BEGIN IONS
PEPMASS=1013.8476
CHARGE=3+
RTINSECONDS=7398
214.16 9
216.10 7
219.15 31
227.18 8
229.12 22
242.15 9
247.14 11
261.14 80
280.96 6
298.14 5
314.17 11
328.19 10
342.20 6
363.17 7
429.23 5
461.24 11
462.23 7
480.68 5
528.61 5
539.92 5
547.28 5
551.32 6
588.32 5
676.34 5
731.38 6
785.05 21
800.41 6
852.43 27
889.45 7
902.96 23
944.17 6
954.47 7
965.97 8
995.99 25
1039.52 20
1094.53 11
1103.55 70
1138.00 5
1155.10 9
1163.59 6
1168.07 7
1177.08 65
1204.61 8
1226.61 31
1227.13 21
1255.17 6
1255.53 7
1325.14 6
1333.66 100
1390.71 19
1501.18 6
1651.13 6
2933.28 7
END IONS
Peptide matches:
#1 VSELKQDDIYNRLETWSQFVVDILE, 90%
Formula: C137H211N33O45; Error: -0.9 ppm; Bond coverage: 11 of 24; Protein: Protein YmaB (ymaB, P50619); Position in protein: 182-206; Organism: Bacillus subtilis; Measured neutral mass: 3038.521 Da
Assignments: {"216.10": "internal-SQ", "219.15": "internal-FV-CO", "227.18": "internal-IL", "229.12": "internal-DI", "247.14": "internal-FV", "261.14": "y2+", "298.14": "b3-H2O+", "314.17": "internal-VVD", "328.19": "internal-VDI", "342.20": "internal-DIL", "363.17": "internal-SQF", "429.23": "b4+", "461.24": "internal-FVVD", "462.23": "internal-SQFV", "588.32": "y5+", "800.41": "b7+", "852.43": "b14++", "902.96": "b15++", "995.99": "b16++", "1039.52": "b17++", "1094.53": "b18-H2O++", "1103.55": "b18++", "1168.07": "b19-H2O++", "1177.08": "b19++", "1226.61": "b20++", "1325.14": "b22-NH3++", "1333.66": "b22++"}

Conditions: The study covers Escherichia coli and Bacillus subtilis subsp. subtilis 6051-HGW. The sample: strain: ATCC 6051; material: cells; medium: Bacillus minimal medium with glucose; treatment: glucose-2-13C labeling; dose: 0% 13C2 glucose (natural abundance). Digestion: trypsin. Spectra from Q Exactive Plus, fragmentation method HCD.